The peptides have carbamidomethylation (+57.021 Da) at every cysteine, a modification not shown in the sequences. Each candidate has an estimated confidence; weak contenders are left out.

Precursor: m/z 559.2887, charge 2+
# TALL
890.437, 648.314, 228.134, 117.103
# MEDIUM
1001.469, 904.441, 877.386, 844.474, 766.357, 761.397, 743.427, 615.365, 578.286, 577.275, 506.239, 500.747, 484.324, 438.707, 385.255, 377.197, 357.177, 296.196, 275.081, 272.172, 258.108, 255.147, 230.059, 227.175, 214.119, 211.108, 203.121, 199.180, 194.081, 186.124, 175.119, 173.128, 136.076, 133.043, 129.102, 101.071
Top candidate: VQELAAEMAR
Certainty: high, 99%
Not ruled out: none
Modified residues: none; Precursor error: +2.8 ppm; Explained intensity: 50%; Backbone bonds with an ion: 7 of 9; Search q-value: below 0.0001; From protein: Ion transport domain-containing protein (CHLRE_09g397142v5, A0A2K3DEN8); Position in protein: 1833-1842; Taxon: Chlamydomonas reinhardtii; Measured neutral mass: 1116.563 Da; Residues whose order the peaks leave open: V1-Q2, M8-A9
Fragment annotation: 890.437 is y8, 228.134 is b2, 648.314 is y6, 761.397 is y7, 175.119 is y1, 577.275 is y5, 211.108 is b2-NH3, 357.177 is b3, 500.747 is y9-H2O++, 1001.469 is y9-NH3, 101.071 is imm(Q), 377.197 is y3, 506.239 is y4, 258.108 is internal QE

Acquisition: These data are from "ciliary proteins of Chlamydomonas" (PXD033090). The sample was taken from Chlamydomonas reinhardtii. The study asks how different transition zone proteins control the protein composition of cilia in Chlamydomonas reinhardtii. Cilia were isolated from wild type and three transition zone mutants (tctn1, cep290, nphp4) and profiled by label-free proteomics. Conditions of this sample: strain: 21gr (CC-1690, mt+); genotype: wild type; material: cilia. The enzyme used for digestion was trypsin. Instrument = Q Exactive HF; fragmentation = HCD.